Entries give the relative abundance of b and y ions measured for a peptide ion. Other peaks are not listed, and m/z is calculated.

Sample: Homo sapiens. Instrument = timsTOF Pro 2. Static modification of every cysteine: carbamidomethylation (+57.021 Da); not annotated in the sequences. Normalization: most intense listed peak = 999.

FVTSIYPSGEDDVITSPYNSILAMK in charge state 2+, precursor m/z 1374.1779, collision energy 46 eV
{548.308, 854} b5
{711.371, 999} b6
{776.433, 984} y7
{952.477, 550} b9
{1036.550, 304} y9
{1123.582, 391} y10
{1337.713, 492} y12
{1523.726, 608} b14

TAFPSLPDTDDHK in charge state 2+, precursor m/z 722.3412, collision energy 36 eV
{284.172, 970} y2
{320.160, 956} b3
{617.329, 622} b6
{827.353, 941} y7
{940.437, 622} y8
{1027.469, 840} y9
{1124.522, 999} y10
{1271.590, 680} y11

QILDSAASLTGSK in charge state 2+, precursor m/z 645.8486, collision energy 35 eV
{291.166, 572} y3
{392.214, 437} y4
{470.261, 999} b4
{505.298, 520} y5
{557.293, 364} b5
{592.330, 593} y6
{628.330, 364} b6
{663.367, 614} y7
{699.367, 198} b7
{734.404, 135} y8
{821.436, 219} y9
{936.463, 905} y10
{1049.547, 708} y11
{1162.631, 229} y12